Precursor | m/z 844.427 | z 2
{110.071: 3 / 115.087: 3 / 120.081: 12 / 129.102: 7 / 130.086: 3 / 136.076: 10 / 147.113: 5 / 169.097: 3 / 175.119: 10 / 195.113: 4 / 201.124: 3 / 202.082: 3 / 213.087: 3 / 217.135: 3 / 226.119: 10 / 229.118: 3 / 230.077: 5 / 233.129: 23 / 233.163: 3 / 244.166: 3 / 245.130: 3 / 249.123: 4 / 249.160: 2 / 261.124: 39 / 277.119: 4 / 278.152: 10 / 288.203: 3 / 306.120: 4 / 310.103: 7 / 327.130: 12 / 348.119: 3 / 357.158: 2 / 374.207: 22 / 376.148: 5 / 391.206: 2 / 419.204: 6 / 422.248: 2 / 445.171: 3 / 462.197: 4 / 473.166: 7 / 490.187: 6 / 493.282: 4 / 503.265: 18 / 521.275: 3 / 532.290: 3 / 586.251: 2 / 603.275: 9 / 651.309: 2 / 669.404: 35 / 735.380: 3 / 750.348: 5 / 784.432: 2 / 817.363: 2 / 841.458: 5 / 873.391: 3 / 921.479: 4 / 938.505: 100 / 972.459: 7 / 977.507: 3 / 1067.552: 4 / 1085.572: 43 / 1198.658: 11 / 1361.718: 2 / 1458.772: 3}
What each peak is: y1+ +R at 175.119, y2+ +I at 288.203, y7+ at 669.404, y8+ +D at 784.432, y9+ +G at 841.458, y10+ +P at 938.505, y11+ +F at 1085.572, y12+ +L at 1198.658, y13+ +Y at 1361.718, y14+ +P at 1458.772, b2+ +ND at 230.077, b3+ +P at 327.130, b5+ +YL at 603.275, b6+ +F at 750.348, y10-NH3+ at 921.479, b3-NH3+ at 310.103, b4-NH3+ at 473.166, b5-NH3+ at 586.251, a2+ at 202.082, int. PA at 169.097, int. DP at 213.087, int. FP-CO at 217.135, int. GPA at 226.119, int. PY-CO at 233.129, int. FP at 245.130, int. PY at 261.124, int. PYL at 374.207, int. DPY at 376.148, int. PYLF at 521.275, imm(F) at 120.081, imm(Y) at 136.076
Call: NDPYLFPGDGGPAVIR - 99%
Theoretical neutral mass: 1686.8366 Da | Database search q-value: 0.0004 | Measured neutral mass: 1686.839 Da | Residues whose order the peaks leave open: N1-D2, G10-V14

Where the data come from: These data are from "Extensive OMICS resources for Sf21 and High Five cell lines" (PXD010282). Species in the dataset: Spodoptera frugiperda and Trichoplusia ni. Experimental condition: strain: Sf21; material: cells; extract: tryptic peptides, high pH reversed-phase prefractionated; method: MaxQuant Andromeda peak list, HCD FTMS. The peptides result from digestion with trypsin. Charge deconvolution was applied to those fragments whose charge was readable.